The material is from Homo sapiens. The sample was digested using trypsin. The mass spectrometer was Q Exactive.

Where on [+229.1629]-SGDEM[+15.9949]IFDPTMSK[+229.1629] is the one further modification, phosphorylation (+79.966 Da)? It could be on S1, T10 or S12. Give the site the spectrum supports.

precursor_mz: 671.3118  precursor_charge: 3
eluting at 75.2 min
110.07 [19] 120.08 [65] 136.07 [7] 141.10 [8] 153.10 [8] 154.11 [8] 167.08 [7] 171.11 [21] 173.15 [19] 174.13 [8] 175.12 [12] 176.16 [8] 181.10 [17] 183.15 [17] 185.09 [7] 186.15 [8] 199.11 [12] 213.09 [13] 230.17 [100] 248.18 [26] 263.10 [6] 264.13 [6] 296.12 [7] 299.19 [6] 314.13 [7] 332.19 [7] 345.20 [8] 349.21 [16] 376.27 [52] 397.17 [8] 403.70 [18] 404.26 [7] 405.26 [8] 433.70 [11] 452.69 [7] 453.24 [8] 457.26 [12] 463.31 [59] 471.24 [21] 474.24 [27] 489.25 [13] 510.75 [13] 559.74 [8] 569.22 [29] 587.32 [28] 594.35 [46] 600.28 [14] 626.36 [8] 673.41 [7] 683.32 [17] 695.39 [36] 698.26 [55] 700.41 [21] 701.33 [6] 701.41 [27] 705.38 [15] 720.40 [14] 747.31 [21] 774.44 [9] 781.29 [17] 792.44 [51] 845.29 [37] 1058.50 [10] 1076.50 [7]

Modification site S1, peptide [+229.1629]-S[+79.9663]GDEM[+15.9949]IFDPTMSK[+229.1629]. S1 accounts for b4 at 698.26, y5 at 792.44 and b5 at 845.29, which T10 cannot do. With the modification on S1 there is a fit to y2 at 463.31, b4 at 698.26 and y5 at 792.44; with it on S12 there is not.

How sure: high, 99%
Ion assignments: 230.17 -> intact tag; 120.08 -> F immonium; 463.31 -> y2; 698.26 -> b4; 376.27 -> y1; 792.44 -> y5; 594.35 -> y3; 845.29 -> b5; 695.39 -> y4; 569.22 -> b3; 171.11 -> internal-PT-CO; 747.31 -> b5-H3PO4; 471.24 -> b3-H3PO4; 781.29 -> b5-CH4SO; 181.10 -> internal-PT-H2O; 600.28 -> b4-H3PO4; 213.09 -> internal-DP; 199.11 -> internal-PT; 774.44 -> y5-H2O; 397.17 -> b1; 314.13 -> internal-DPT; 296.12 -> internal-DPT-H2O; 185.09 -> internal-DP-CO; 263.10 -> internal-FD